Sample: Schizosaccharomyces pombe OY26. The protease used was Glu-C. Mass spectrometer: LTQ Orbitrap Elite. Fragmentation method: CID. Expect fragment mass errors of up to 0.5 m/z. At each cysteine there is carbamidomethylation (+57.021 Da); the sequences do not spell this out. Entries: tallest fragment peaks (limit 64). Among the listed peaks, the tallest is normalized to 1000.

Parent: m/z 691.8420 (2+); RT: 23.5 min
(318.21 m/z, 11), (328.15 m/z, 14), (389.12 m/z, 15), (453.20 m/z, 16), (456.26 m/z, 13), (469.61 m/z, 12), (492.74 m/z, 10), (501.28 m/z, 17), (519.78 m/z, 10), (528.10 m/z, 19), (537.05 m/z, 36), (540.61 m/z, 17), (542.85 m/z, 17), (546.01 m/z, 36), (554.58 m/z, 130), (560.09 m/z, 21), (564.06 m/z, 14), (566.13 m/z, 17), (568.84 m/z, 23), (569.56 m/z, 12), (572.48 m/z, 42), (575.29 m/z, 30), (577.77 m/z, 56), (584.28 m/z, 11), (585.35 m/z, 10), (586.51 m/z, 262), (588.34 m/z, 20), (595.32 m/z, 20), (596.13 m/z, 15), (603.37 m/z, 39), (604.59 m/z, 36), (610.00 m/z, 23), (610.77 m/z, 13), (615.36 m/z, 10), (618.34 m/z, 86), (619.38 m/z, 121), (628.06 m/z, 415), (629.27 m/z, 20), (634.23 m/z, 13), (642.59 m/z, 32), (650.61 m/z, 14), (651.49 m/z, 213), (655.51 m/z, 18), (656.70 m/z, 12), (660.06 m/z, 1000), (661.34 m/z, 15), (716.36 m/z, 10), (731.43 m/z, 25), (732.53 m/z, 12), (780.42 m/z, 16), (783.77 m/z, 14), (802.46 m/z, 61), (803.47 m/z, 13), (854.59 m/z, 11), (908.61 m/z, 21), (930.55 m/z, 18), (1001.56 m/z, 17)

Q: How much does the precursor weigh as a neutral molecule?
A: 1381.669 Da, obtained as 2 × (m/z − 1.00728).

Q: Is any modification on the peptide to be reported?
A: Yes, the following: oxidation on M2 and oxidation on M3.

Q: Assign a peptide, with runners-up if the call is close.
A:
1. SM[Oxidation]M[Oxidation]AKAKKNNVE (prob. 99%)

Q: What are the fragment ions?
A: y5-NH3 (586.51), b11(2+) (618.34), y7 (802.46), y5 (603.37), y6 (731.43), b8 (908.61), y7 M+1 (803.47), y6 M+1 (732.53)

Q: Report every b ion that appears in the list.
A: b8 and b11.

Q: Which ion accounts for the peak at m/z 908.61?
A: At m/z 908.61: b8, corresponding to the first 8 residues (SMMAKAKK), charge 1+.

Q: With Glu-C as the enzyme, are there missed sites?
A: Missed sites: 0.